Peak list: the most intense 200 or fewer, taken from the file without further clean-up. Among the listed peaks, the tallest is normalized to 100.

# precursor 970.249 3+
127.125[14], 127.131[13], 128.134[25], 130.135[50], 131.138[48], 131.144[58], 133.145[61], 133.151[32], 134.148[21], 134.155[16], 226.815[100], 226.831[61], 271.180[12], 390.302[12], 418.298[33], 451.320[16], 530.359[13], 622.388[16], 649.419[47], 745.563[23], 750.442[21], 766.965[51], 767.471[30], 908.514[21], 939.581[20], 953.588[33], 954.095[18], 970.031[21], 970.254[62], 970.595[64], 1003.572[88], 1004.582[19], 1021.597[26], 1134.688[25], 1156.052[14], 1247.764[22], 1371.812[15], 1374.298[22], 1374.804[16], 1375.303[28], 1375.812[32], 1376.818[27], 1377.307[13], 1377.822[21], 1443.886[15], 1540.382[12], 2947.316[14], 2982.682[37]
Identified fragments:
- reporter ion, 127.125
- reporter ion, 127.131
- reporter ion, 128.134
- reporter ion, 130.135
- reporter ion, 131.138
- reporter ion, 131.144
- reporter ion, 133.145
- reporter ion, 133.151
- reporter ion, 134.148
- reporter ion, 134.155
- a1, 390.302
- b1, 418.298
- y1, 451.320
- int PK[TMTpro], 530.359
- b3, 622.388
- y3, 649.419
- b4, 750.442
- y8^2, 766.965
- y8^2 13C, 767.471
- b6, 908.514
- b12^2, 953.588
- b12^2 13C, 954.095
- p^3, 970.254
- p^3 13C, 970.595
- y6, 1003.572
- y6 13C, 1004.582
- b7, 1021.597
- b8, 1134.688
- b9, 1247.764
Possible identities:
* [TMTpro]-IGFQGTLLIEPK[TMTpro]PQEPTK[TMTpro] - 0.99
Chemical formula: C116[13C]21H225N25[15N]6O36
Theoretical neutral mass: 2907.7255 Da
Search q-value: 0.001
Neutral mass: 2907.725 Da
Stretches of unproven order: G2-F3, G5-T6, P11-K12, P13-E15, P16-T17

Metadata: Digestion protease: trypsin. Instrument used: Orbitrap Fusion Lumos.